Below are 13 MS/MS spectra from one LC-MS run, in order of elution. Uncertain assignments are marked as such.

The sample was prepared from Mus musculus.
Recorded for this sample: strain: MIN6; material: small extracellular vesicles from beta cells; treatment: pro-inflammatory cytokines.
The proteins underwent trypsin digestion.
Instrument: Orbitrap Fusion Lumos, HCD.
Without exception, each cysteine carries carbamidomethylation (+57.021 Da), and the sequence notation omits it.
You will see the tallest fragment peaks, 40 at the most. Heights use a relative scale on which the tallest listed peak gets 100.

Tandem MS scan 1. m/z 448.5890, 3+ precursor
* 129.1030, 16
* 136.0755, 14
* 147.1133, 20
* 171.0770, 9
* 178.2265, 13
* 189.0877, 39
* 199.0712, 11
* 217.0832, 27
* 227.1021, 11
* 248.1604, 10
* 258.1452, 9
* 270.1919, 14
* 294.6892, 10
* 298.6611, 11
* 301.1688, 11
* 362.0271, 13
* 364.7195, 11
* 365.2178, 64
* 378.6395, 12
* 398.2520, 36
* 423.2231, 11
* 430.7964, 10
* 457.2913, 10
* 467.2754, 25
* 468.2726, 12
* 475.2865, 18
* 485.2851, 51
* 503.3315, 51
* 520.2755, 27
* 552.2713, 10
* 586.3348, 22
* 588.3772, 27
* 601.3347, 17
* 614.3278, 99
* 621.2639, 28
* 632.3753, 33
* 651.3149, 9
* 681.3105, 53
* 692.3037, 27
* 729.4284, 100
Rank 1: no reliable match

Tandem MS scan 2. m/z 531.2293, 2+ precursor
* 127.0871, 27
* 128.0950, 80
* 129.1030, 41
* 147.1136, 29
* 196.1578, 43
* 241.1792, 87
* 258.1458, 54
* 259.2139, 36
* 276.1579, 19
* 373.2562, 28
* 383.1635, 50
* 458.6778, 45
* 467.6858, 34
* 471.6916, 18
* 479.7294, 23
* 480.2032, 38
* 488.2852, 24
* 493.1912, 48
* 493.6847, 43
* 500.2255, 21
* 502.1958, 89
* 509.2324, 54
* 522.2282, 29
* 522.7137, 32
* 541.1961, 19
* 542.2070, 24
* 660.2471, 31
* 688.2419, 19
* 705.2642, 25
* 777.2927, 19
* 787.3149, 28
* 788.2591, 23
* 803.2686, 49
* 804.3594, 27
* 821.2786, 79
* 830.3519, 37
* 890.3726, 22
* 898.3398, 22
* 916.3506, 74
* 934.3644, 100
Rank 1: KINDYVEK, carrying an iron(III) ion in place of three protons (+52.911 Da) at an undetermined site
Estimated confidence: 0.35
Close rivals: none
Matched peaks: {"y2-H2O": 258.1458, "y1-H2O": 129.1030, "prec-NH3^2": 522.7137, "y1": 147.1136, "prec-H2O^2": 522.2282, "y2": 276.1579}

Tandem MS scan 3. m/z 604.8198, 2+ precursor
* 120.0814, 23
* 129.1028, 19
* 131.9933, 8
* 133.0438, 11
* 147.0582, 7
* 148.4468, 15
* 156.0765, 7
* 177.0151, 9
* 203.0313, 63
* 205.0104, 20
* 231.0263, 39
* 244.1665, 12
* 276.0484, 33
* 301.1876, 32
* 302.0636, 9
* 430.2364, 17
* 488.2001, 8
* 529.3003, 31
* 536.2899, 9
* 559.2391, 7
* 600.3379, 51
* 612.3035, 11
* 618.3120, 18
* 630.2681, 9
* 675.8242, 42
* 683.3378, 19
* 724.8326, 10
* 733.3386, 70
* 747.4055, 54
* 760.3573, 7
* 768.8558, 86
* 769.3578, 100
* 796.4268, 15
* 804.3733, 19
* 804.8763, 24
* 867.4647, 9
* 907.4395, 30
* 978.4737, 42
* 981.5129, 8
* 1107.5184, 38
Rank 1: GVANALAHRYH
Estimated confidence: 0.90
Close rivals: none
Matched peaks: {"a2": 129.1028, "y5": 683.3378, "y6": 796.4268, "y4": 612.3035, "y7": 867.4647, "y8": 981.5129, "y1": 156.0765}

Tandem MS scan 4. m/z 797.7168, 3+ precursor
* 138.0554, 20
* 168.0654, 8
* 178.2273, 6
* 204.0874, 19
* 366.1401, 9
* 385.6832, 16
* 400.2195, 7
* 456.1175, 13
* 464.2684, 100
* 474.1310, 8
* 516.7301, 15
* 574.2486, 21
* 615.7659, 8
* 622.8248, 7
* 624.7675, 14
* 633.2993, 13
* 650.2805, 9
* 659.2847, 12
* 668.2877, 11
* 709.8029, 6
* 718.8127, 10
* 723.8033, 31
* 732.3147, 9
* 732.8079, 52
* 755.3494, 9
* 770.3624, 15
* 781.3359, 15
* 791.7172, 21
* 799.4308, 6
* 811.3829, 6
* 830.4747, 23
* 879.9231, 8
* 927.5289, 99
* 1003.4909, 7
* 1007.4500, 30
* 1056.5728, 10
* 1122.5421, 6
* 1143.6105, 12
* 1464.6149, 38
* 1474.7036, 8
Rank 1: N[Deamidated]RDFVHFDDTSEPPTETVRK
Estimated confidence: 0.85
Close rivals: none
Matched peaks: {"y8^2": 464.2684, "y8": 927.5289, "b12^2": 732.8079, "b12": 1464.6149, "b12-H2O^2": 723.8033, "y7": 830.4747, "prec-H2O^3": 791.7172, "b9^2": 574.2486, "b6^2": 385.6832, "b13^2": 781.3359, "b6": 770.3624, "b8^2": 516.7301, "b10^2": 624.7675, "b5": 633.2993, "y10": 1143.6105, "b11-H2O^2": 659.2847, "b11^2": 668.2877, "y9": 1056.5728, "b10-H2O^2": 615.7659, "y13": 1474.7036, "y15^2": 879.9231, "y11^2": 622.8248, "y14^2": 811.3829}

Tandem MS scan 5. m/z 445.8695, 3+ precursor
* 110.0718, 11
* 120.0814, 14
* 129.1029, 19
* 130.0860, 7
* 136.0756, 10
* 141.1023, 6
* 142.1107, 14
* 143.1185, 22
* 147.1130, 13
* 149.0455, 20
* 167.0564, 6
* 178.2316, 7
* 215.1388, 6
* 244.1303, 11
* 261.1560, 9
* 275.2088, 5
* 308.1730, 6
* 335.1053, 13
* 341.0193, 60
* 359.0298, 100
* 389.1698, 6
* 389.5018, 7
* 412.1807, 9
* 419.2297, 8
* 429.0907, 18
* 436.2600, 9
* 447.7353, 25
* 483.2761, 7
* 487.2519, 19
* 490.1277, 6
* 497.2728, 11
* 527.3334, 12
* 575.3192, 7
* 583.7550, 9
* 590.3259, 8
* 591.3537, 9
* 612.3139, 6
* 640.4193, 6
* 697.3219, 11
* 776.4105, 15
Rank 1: GIHELFVPENK with an iron(III) ion in place of three protons (+52.911 Da) (unlocalised)
Estimated confidence: 0.90
Close rivals: none
Matched peaks: {"a2": 143.1185, "y4": 487.2519, "y1-H2O": 129.1029, "immonium F": 120.0814, "y1": 147.1130, "immonium H": 110.0718, "y4^2": 244.1303, "y2": 261.1560, "y1-NH3": 130.0860, "y9^3+i": 389.5018, "b4": 490.1277, "y9^3": 389.1698, "b3": 308.1730}

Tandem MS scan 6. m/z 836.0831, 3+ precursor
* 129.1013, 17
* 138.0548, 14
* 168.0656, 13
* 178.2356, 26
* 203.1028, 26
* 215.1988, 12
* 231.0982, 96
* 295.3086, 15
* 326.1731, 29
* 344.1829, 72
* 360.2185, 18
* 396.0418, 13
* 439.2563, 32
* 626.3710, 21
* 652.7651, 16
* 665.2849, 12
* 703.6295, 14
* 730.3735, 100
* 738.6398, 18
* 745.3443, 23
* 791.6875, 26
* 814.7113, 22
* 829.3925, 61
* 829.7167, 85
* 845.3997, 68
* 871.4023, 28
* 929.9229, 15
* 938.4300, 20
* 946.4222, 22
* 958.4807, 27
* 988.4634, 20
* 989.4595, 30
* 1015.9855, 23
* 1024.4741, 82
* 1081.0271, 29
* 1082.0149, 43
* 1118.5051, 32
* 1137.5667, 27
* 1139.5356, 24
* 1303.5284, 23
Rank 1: TEIIATLKN[Deamidated]GDQTCLDPDSANVK isolated at M+2
Estimated confidence: 0.85
Close rivals: TEIIATLKNGDQ[Deamidated]TCLDPDSANVK isolated at M+2 0.05
Matched peaks, taking the likeliest candidate: {"y7": 730.3735, "b2": 231.0982, "y19^2": 1024.4741, "b3": 344.1829, "y8": 845.3997, "prec-H2O^3": 829.3925, "y10": 1118.5051, "b4-H2O": 439.2563, "y20^2": 1081.0271, "b3-H2O": 326.1731, "y21^2": 1137.5667, "y9": 958.4807, "a2": 203.1028, "y19-NH3^2": 1015.9855, "y17^2": 938.4300, "y3": 360.2185, "y1-H2O": 129.1013, "y17-NH3^2": 929.9229}

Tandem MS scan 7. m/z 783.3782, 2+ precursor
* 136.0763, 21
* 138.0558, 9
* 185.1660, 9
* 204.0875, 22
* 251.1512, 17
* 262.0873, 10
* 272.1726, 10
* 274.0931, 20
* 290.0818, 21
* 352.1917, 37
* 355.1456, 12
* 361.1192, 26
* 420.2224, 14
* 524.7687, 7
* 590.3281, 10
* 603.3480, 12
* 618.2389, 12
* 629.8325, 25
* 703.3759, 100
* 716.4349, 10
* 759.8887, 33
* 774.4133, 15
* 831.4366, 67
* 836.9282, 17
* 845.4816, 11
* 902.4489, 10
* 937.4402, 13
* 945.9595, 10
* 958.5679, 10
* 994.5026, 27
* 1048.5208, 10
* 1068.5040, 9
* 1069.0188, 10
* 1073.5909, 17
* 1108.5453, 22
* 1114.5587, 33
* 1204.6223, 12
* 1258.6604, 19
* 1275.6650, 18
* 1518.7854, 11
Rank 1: CEAMDLEISQLQK isolated at M+1
Estimated confidence: 0.99
Close rivals: none
Matched peaks: {"b3": 361.1192, "y11-NH3^2": 629.8325, "b2": 290.0818, "y11": 1275.6650, "y9": 1073.5909, "y10": 1204.6223, "y5": 603.3480, "y7": 845.4816, "y8": 958.5679, "a2": 262.0873, "y6": 716.4349}

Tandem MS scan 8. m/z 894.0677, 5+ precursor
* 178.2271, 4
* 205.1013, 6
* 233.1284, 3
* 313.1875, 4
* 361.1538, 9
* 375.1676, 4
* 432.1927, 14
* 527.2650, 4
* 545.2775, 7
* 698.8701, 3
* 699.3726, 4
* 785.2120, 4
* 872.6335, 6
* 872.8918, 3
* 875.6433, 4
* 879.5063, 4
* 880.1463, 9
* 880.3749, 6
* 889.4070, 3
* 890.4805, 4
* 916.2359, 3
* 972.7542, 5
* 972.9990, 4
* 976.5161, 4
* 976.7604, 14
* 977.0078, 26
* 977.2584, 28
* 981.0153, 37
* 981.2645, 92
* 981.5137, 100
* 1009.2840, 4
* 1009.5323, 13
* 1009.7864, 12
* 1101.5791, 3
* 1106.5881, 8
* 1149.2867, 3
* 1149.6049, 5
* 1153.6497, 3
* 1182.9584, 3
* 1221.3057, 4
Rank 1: TMQALPYNTQGNSNNYLHLSVPRVELKPGETLNVNFHLR isolated at M+1
Estimated confidence: 0.55
Close rivals: none
Matched peaks: {"b4": 432.1927, "b3": 361.1538, "y29^3": 1106.5881, "b5": 545.2775, "a2": 205.1013, "b5-H2O": 527.2650, "y12^2+i": 699.3726, "y30^3": 1149.2867, "y12^2": 698.8701, "y31^3": 1182.9584}

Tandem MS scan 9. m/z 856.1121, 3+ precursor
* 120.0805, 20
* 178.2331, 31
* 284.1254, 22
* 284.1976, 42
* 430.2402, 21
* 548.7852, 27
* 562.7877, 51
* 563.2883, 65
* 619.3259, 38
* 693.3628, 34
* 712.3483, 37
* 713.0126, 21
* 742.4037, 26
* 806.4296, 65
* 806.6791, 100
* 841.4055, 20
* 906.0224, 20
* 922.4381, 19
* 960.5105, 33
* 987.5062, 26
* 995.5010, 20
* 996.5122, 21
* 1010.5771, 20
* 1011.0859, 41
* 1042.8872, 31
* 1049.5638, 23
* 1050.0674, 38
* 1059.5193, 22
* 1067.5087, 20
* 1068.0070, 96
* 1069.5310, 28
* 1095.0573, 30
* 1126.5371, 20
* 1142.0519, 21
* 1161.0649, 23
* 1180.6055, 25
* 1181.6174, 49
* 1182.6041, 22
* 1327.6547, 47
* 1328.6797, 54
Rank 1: RNGVGLEFNHLFGYGVLDAGAMVK isolated at M+2
Estimated confidence: 0.80
Close rivals: none
Matched peaks: {"b10^2+i": 563.2883, "b10^2": 562.7877, "y12+i": 1181.6174, "y13": 1327.6547, "b11^2": 619.3259, "y10": 960.5105, "y20^2": 1069.5310, "b9": 987.5062, "y12": 1180.6055, "immonium F": 120.0805}

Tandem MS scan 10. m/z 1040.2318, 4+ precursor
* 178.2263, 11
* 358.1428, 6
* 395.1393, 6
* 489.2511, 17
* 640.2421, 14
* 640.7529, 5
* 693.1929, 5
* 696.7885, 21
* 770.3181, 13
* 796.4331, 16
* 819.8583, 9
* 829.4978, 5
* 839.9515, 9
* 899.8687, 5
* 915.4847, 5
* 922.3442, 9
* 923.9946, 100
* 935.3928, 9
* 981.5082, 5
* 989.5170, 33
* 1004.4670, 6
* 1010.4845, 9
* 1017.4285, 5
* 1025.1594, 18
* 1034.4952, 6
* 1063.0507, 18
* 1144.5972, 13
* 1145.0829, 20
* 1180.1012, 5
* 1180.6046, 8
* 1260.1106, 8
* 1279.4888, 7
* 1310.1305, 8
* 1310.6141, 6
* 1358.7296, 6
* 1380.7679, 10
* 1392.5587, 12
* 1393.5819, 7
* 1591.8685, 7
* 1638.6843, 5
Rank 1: DCCQEKTPMEIFVCAYFMPASPNPELPDVKLPMNK isolated at M+1
Estimated confidence: 0.90
Close rivals: none
Matched peaks: {"y17^2": 923.9946, "y18^2": 989.5170, "b11^2": 696.7885, "y19^2": 1063.0507, "y4": 489.2511, "y14^2": 796.4331, "b10^2": 640.2421, "b12^2": 770.3181, "y20^2": 1144.5972, "b11": 1392.5587, "y12": 1380.7679, "b13^2": 819.8583, "y15^2": 839.9515, "b7": 922.3442, "b15^2": 935.3928, "y21^2+i": 1180.6046, "y22^2": 1260.1106, "y14": 1591.8685, "b10": 1279.4888, "internal CAY": 395.1393, "internal PME": 358.1428, "y17-NH3^2": 915.4847, "b5": 693.1929, "b13": 1638.6843, "b14^2": 899.8687, "y21^2": 1180.1012, "y7": 829.4978}

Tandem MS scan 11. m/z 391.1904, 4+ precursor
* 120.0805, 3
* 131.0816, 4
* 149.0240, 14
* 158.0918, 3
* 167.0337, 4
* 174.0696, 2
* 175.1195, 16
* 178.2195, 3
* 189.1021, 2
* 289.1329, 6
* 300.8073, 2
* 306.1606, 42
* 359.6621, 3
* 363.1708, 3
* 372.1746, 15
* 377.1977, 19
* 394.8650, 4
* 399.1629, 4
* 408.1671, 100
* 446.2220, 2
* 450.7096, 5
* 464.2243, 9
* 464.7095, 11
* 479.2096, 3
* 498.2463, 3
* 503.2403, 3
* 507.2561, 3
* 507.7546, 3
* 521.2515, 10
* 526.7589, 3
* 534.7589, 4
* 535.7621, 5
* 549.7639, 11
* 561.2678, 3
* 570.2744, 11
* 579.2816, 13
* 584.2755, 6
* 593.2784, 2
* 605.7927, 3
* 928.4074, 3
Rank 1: ASFSVLGDILGSAMR with a calcium ion in place of two protons (+37.947 Da) (unlocalised)
Estimated confidence: 0.90
Close rivals: none
Matched peaks: {"y2": 306.1606, "y3": 377.1977, "y1": 175.1195, "y5": 521.2515, "y4": 464.2243, "y2-NH3": 289.1329, "a2": 131.0816, "y9^2": 479.2096, "y1-NH3": 158.0918, "b9": 928.4074, "y5-H2O": 503.2403, "immonium F": 120.0805, "y3^2": 189.1021, "y4-H2O": 446.2220}

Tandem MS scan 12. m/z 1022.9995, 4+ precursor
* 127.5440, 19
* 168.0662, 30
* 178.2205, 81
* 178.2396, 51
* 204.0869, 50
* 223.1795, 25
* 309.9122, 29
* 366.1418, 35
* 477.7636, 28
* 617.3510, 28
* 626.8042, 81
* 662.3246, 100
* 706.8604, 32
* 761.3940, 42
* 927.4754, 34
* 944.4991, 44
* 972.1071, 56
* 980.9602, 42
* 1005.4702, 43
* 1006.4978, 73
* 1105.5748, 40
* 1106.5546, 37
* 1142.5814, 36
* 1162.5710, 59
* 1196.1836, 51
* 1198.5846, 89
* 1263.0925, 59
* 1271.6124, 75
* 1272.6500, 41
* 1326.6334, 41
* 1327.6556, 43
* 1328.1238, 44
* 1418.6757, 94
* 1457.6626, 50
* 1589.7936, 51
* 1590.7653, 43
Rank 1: TDLRFQSSAVM[Oxidation]ALQEACEAYLVGLFEDTNLCAIHAK isolated at M+1
Estimated confidence: 0.90
Close rivals: none
Matched peaks: {"b12^2": 662.3246, "y12": 1418.6757, "b11^2": 626.8042, "y11": 1271.6124, "b9": 1006.4978, "y20^2": 1162.5710, "b6": 761.3940, "y23^2": 1326.6334, "b10": 1105.5748, "y10": 1142.5814}

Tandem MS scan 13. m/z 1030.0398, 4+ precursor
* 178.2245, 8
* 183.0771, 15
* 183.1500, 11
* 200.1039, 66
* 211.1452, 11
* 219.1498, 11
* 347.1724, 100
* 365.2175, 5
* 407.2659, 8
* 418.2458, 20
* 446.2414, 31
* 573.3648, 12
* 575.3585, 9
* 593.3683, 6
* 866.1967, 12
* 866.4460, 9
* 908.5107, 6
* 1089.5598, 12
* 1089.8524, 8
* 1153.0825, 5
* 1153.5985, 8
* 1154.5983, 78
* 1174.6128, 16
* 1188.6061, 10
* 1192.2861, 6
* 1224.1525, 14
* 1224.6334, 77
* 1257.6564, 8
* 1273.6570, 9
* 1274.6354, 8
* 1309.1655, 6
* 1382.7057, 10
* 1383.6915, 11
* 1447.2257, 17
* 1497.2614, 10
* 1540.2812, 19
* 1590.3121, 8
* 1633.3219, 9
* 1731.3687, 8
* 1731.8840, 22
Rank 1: AQFVPLPVSVSVEFAVAATDCIAKEVVDPTKCN[Deamidated]LLAEK
Estimated confidence: 0.85
Close rivals: none
Matched peaks: {"b3": 347.1724, "y32^3": 1154.5983, "y34^3": 1224.6334, "b2": 200.1039, "b4": 446.2414, "y32^2+i": 1731.8840, "a4": 418.2458, "y28^2": 1540.2812, "y26^2": 1447.2257, "y10": 1174.6128, "b2-NH3": 183.0771, "y5": 573.3648, "internal PL-CO": 183.1500, "internal PL": 211.1452, "y21^2": 1188.6061, "y25^2": 1382.7057, "y30^2": 1633.3219, "y23^2": 1273.6570, "internal VPLP": 407.2659, "b35^3": 1257.6564, "y32^2": 1731.3687, "y33^3": 1192.2861, "y24^2": 1309.1655, "internal PLPVSV": 593.3683, "y20^2": 1153.0825}